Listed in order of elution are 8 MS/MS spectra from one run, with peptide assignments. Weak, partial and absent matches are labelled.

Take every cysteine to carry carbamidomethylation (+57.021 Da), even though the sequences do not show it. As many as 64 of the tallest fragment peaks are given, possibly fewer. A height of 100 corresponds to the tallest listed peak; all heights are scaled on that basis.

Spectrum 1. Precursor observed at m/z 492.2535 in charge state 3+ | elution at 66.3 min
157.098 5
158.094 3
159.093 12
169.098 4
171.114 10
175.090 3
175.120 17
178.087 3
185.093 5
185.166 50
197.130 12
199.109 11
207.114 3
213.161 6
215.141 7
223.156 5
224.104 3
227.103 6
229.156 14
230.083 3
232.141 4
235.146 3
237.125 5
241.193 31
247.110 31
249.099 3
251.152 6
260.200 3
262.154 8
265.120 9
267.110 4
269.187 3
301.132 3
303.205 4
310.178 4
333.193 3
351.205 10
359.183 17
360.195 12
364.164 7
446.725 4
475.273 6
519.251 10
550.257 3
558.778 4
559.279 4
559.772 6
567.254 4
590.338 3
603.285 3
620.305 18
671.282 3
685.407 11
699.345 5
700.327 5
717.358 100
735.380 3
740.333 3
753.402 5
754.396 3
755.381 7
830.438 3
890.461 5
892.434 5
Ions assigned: 303.205 = y3; 755.381 = y6; 892.434 = y7; 446.725 = y7++; 559.772 = y9++; 603.285 = y10++; 213.161 = b2; 229.156 = y2-NH3; 185.166 = a2; 159.093 = immonium W
Proposed sequence: VIGSPEHYAW[+31.9898]GVK, 0.50

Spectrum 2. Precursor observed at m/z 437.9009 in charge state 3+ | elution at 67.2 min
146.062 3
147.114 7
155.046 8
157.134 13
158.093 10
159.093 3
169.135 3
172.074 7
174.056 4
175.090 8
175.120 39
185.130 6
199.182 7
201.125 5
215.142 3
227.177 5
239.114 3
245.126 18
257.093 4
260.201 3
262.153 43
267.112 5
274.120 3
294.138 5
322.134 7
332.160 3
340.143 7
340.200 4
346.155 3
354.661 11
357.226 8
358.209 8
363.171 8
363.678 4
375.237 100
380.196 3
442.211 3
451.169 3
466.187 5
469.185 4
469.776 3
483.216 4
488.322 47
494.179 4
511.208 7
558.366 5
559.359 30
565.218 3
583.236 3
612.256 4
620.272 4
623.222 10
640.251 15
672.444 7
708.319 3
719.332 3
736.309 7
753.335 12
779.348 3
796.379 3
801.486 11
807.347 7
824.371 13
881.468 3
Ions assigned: 175.120 = y1; 262.153 = y2; 375.237 = y3; 488.322 = y4; 559.359 = y5; 672.444 = y6; 801.486 = y7; 469.776 = y8++; 172.074 = b2; 511.208 = b4; 640.251 = b5; 753.335 = b6; 824.371 = b7; 158.093 = y1-NH3; 245.126 = y2-NH3; 357.226 = y3-H2O; 358.209 = y3-NH3; 155.046 = b2-NH3; 494.179 = b4-NH3; 623.222 = b5-NH3; 736.309 = b6-NH3; 807.347 = b7-NH3; 346.155 = a3; 612.256 = a5; 796.379 = a7; 157.134 = int. LA-CO; 185.130 = int. LA; 199.182 = int. IL-CO; 201.125 = int. LS; 227.177 = int. IL; 239.114 = int. HE-CO; 267.112 = int. HE; 340.143 = int. W[+15.9949]H; 380.196 = int. HEL; 469.185 = int. W[+15.9949]HE; 159.093 = immonium W
Proposed sequence: GNW[+15.9949]HELAILSR, 0.70 / GNWH[+15.9949]ELAILSR, 0.05
Positional isomers that this scan does not fully resolve.

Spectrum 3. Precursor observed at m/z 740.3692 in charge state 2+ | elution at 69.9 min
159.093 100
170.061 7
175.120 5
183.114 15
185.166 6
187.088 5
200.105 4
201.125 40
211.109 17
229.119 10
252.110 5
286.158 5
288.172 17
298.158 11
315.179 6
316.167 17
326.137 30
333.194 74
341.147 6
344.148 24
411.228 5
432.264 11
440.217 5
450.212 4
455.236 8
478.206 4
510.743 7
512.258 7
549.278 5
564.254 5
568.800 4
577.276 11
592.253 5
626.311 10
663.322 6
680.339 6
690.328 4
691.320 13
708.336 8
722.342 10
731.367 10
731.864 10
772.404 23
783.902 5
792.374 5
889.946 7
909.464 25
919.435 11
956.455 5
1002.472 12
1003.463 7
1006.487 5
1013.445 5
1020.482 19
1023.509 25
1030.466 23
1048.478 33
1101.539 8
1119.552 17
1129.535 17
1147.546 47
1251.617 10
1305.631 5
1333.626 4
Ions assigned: 333.194 = y2; 432.264 = y3; 772.404 = y7; 909.464 = y8; 455.236 = y8++; 1023.509 = y9; 512.258 = y9++; 568.800 = y10++; 1251.617 = y11; 626.311 = y11++; 229.119 = b2; 344.148 = b3; 708.336 = b6; 1048.478 = b10; 1147.546 = b11; 1333.626 = b12; 316.167 = y2-NH3; 1006.487 = y9-NH3; 211.109 = b2-H2O; 326.137 = b3-H2O; 690.328 = b6-H2O; 1030.466 = b10-H2O; 1129.535 = b11-H2O; 201.125 = a2; 680.339 = a6; 1020.482 = a10; 1119.552 = a11; 1305.631 = a12; 731.367 = precursor-H2O++; 731.864 = precursor-NH3++; 252.110 = int. NH; 286.158 = int. VW; 341.147 = int. GD[-18.0106]SV; 159.093 = immonium W
Proposed sequence: EVDINHGD[-18.0106]SVVWK, 0.55 / EVDINHGDS[-18.0106]VVWK, 0.30
Positional isomers that this scan does not fully resolve.
Source protein: Egg-specific protein (693022, Q17219)
Residues: 120-132
Organism: Bombyx mori

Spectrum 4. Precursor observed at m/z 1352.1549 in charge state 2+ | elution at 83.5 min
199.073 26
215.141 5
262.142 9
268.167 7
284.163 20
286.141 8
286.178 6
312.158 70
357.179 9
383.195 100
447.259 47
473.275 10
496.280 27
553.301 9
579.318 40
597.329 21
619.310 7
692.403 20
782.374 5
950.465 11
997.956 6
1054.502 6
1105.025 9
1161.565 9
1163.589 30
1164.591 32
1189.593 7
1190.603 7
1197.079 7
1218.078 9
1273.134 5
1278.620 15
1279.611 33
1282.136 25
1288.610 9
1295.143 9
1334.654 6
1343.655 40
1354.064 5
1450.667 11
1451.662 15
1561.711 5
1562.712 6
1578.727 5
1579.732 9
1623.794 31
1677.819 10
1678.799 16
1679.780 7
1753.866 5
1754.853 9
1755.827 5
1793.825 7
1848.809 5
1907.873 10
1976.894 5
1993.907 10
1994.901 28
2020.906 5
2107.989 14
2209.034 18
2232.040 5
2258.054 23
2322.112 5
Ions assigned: 262.142 = y2; 447.259 = y4; 619.310 = y6; 782.374 = y7; 950.465 = y9; 1163.589 = y11; 1278.620 = y12; 1450.667 = y14; 1578.727 = y15; 1993.907 = y19; 199.073 = b2; 312.158 = b3; 383.195 = b4; 496.280 = b5; 597.329 = b6; 1561.711 = y15-NH3; 579.318 = b6-H2O; 692.403 = b7-H2O; 1579.732 = b16-H2O; 284.163 = a3; 1343.655 = precursor-NH3++; 215.141 = int. LT; 268.167 = int. ALT-H2O; 286.178 = int. ALT; 1164.591 = y11 isotope; 1451.662 = y14 isotope; 1562.712 = y15-NH3 isotope
Proposed sequence: [+26.0157]-DGLALTLSNDVQGDDGRPAYGDGKDK, 0.90
Modified residues: an acetaldehyde adduct on the N-terminus
Calculated monoisotopic mass: 2702.2784 Da
Mass error: +6.2 ppm
Intensity explained: 60%

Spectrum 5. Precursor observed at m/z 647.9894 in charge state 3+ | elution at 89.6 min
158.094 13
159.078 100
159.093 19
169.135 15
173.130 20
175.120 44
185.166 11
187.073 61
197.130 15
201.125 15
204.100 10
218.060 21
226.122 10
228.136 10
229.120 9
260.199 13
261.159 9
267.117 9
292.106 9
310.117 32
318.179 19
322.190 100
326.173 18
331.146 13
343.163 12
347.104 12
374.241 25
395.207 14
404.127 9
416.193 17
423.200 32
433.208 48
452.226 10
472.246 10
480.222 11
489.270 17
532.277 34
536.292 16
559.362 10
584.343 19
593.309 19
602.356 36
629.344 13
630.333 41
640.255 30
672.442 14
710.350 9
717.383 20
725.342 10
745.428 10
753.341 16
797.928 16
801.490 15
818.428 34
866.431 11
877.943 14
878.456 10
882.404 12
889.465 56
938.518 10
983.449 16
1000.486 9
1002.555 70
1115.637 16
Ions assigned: 260.199 = y2; 374.241 = y3; 489.270 = y4; 602.356 = y5; 717.383 = y6; 818.428 = y7; 889.465 = y8; 1002.555 = y9; 1115.637 = y10; 797.928 = y15++; 877.943 = y16++; 187.073 = b2; 347.104 = b3; 404.127 = b4; 472.246 = y4-NH3; 584.343 = y5-H2O; 159.078 = a2; 228.136 = int. GIG; 310.117 = int. GDH; 331.146 = int. CGI; 343.163 = int. IDN; 423.200 = int. IGDH
Proposed sequence: GECGIGDHILATDIDNLK with an M+1 precursor, 0.99
Modified residues: only the fixed ones
Calculated monoisotopic mass: 1939.9309 Da
Intensity explained: 45%

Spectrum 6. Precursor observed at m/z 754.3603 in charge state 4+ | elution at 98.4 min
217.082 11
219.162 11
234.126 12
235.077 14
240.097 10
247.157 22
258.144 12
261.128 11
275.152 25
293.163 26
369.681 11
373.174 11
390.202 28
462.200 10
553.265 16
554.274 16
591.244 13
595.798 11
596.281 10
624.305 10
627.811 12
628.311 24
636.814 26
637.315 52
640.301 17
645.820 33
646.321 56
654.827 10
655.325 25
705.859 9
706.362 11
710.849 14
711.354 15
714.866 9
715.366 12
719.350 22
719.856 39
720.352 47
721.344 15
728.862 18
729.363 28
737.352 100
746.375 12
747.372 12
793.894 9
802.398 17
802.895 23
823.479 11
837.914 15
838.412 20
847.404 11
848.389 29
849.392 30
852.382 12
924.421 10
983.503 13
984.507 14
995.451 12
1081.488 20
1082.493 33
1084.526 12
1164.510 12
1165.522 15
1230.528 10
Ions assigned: 390.202 = y3; 553.265 = y4; 640.301 = y5; 737.352 = y6; 1081.488 = y9; 293.163 = b2; 654.827 = b12++; 258.144 = y2-H2O; 373.174 = y3-NH3; 847.404 = y7-H2O; 848.389 = y7-NH3; 275.152 = b2-H2O; 645.820 = b12-H2O++; 462.200 = int. PSYN; 591.244 = int. PSYNE; 849.392 = y7-NH3 isotope
Proposed sequence: [+42.0106]-LHYIGHSQGATTFFALM[+15.9949]SEQPSYNEK, 0.35

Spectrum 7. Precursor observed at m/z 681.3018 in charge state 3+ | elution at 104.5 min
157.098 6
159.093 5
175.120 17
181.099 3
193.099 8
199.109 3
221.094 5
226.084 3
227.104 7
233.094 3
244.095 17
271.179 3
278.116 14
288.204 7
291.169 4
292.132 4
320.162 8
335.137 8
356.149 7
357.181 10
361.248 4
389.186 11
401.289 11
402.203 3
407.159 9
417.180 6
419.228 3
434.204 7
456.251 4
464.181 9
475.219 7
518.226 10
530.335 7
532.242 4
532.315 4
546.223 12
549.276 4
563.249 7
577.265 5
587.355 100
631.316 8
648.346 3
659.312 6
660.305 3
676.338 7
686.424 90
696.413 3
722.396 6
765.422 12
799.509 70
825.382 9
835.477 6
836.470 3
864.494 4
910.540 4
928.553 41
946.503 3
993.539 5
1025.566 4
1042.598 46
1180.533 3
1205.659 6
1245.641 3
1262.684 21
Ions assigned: 291.169 = y3; 419.228 = y4; 532.315 = y5; 722.396 = y6; 835.477 = y7; 402.203 = y4-NH3; 946.503 = y8-NH3; 159.093 = immonium W
Proposed sequence: MNCM[+15.9949]EYAYQLW[+3.9949]LQGSK, 0.30 / M[+15.9949]NCMEYAYQLW[+3.9949]LQGSK, 0.10
Positional isomers that this scan does not fully resolve.

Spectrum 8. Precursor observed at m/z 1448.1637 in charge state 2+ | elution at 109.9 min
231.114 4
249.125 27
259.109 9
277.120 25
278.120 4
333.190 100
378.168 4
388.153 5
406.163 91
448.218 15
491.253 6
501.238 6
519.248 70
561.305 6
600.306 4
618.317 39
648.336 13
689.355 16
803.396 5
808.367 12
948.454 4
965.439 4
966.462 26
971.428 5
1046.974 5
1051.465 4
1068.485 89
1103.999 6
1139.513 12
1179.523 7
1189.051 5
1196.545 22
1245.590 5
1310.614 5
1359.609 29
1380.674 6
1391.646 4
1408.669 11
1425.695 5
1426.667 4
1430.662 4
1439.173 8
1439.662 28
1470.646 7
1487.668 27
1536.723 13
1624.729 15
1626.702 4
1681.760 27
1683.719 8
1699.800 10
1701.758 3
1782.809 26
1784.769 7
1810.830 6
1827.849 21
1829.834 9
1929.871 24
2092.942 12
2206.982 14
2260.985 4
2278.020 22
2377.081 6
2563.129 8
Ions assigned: 333.190 = y3; 448.218 = y4; 561.305 = y5; 648.336 = y6; 808.367 = y7; 971.428 = y8; 1068.485 = y9; 1196.545 = y10; 1359.609 = y11; 1487.668 = y12; 1624.729 = y13; 1681.760 = y14; 1782.809 = y15; 1929.871 = y16; 965.439 = y16++; 2092.942 = y17; 1046.974 = y17++; 2206.982 = y18; 1103.999 = y18++; 2278.020 = y19; 1139.513 = y19++; 2377.081 = y20; 1189.051 = y20++; 1245.590 = y21++; 1391.646 = y23++; 277.120 = b2; 406.163 = b3; 519.248 = b4; 618.317 = b5; 689.355 = b6; 803.396 = b7; 966.462 = b8; 1408.669 = b12; 1536.723 = b13; 1699.800 = b14; 1827.849 = b15; 2563.129 = b21; 1051.465 = y9-NH3; 1179.523 = y10-NH3; 1470.646 = y12-NH3; 2260.985 = y19-NH3; 259.109 = b2-H2O; 388.153 = b3-H2O; 501.238 = b4-H2O; 600.306 = b5-H2O; 948.454 = b8-H2O; 1810.830 = b15-NH3; 249.125 = a2; 378.168 = a3; 491.253 = a4; 1380.674 = a12; 1439.173 = precursor-H2O++; 1439.662 = precursor-NH3++
Proposed sequence: [+42.0106]-AYELVANYFTGHQYQPYCSIDGTR, 0.85
Modified residues: acetylation on the N-terminus
Calculated monoisotopic mass: 2894.2970 Da
Mass error: +5.5 ppm
Intensity explained: 95%

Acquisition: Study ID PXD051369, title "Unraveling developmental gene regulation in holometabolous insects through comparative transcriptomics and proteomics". The biological material was derived from Bombyx mori. Sample conditions: material: whole animal; time: egg, freshly laid (white); stage: egg. Proteins were digested with trypsin. Run on Orbitrap Exploris 480, fragmented with HCD.